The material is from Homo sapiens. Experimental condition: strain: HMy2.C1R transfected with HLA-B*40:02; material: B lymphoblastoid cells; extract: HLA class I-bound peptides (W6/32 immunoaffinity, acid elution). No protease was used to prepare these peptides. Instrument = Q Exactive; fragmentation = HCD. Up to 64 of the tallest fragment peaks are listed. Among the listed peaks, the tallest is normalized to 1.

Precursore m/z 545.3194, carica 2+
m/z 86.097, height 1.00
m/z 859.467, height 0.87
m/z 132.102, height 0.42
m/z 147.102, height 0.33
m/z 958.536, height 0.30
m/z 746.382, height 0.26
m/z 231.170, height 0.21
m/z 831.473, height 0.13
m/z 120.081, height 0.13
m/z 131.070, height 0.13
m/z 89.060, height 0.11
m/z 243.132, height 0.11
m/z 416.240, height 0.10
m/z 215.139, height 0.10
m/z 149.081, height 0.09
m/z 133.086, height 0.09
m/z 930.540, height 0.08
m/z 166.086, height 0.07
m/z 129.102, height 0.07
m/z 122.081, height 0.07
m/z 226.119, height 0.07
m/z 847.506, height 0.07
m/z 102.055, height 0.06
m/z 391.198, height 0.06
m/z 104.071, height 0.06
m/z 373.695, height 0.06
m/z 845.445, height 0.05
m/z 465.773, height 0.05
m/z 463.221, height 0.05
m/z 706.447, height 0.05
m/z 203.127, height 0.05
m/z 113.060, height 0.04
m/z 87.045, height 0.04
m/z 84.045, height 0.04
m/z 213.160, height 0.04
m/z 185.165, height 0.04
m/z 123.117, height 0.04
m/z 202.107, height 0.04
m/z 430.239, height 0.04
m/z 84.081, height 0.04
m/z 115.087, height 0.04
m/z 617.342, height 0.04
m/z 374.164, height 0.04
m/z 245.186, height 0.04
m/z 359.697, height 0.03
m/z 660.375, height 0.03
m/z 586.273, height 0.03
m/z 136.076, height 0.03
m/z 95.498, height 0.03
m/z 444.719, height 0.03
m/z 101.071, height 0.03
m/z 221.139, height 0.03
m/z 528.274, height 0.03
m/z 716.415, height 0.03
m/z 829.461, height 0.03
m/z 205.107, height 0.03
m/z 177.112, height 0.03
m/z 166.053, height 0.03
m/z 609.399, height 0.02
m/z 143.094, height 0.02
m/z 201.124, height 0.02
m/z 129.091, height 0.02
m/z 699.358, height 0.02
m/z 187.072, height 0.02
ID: LEERFALVL
How sure: 80%
Other possibilities: LEERFAIVL [15%]
Precursor neutral mass: 1088.624 Da
Explained peaks (top candidate):
m/z 86.097, height 1.00, annotation immonium L/I
m/z 859.467, height 0.87, annotation b7
m/z 132.102, height 0.42, annotation y1
m/z 147.102, height 0.33, annotation ?
m/z 958.536, height 0.30, annotation b8
m/z 746.382, height 0.26, annotation b6
m/z 231.170, height 0.21, annotation y2
m/z 831.473, height 0.13, annotation a7
m/z 120.081, height 0.13, annotation immonium F
m/z 131.070, height 0.13, annotation ?
m/z 89.060, height 0.11, annotation ?
m/z 243.132, height 0.11, annotation b2
m/z 416.240, height 0.10, annotation ?
m/z 215.139, height 0.10, annotation a2
m/z 149.081, height 0.09, annotation ?
m/z 133.086, height 0.09, annotation ?
m/z 930.540, height 0.08, annotation a8
m/z 166.086, height 0.07, annotation ?
m/z 129.102, height 0.07, annotation ?
m/z 122.081, height 0.07, annotation ?
m/z 226.119, height 0.07, annotation ?
m/z 847.506, height 0.07, annotation y7
m/z 102.055, height 0.06, annotation immonium E
m/z 391.198, height 0.06, annotation ?
m/z 104.071, height 0.06, annotation ?
m/z 373.695, height 0.06, annotation b6(2+)
m/z 845.445, height 0.05, annotation ?
m/z 465.773, height 0.05, annotation ?
m/z 463.221, height 0.05, annotation ?
m/z 706.447, height 0.05, annotation ?
m/z 203.127, height 0.05, annotation ?
m/z 113.060, height 0.04, annotation ?
m/z 87.045, height 0.04, annotation ?
m/z 84.045, height 0.04, annotation immonium E-H2O
m/z 213.160, height 0.04, annotation y2-H2O
m/z 185.165, height 0.04, annotation ?
m/z 123.117, height 0.04, annotation ?
m/z 202.107, height 0.04, annotation ?
m/z 430.239, height 0.04, annotation b7(2+)
m/z 84.081, height 0.04, annotation ?
m/z 115.087, height 0.04, annotation ?
m/z 617.342, height 0.04, annotation ?
m/z 374.164, height 0.04, annotation ?
m/z 245.186, height 0.04, annotation ?
m/z 359.697, height 0.03, annotation ?
m/z 660.375, height 0.03, annotation ?
m/z 586.273, height 0.03, annotation ?
m/z 136.076, height 0.03, annotation ?
m/z 95.498, height 0.03, annotation ?
m/z 444.719, height 0.03, annotation ?
m/z 101.071, height 0.03, annotation ?
m/z 221.139, height 0.03, annotation ?
m/z 528.274, height 0.03, annotation b4
m/z 716.415, height 0.03, annotation ?
m/z 829.461, height 0.03, annotation ?
m/z 205.107, height 0.03, annotation ?
m/z 177.112, height 0.03, annotation ?
m/z 166.053, height 0.03, annotation ?
m/z 609.399, height 0.02, annotation ?
m/z 143.094, height 0.02, annotation ?
m/z 201.124, height 0.02, annotation ?
m/z 129.091, height 0.02, annotation ?
m/z 699.358, height 0.02, annotation ?
m/z 187.072, height 0.02, annotation ?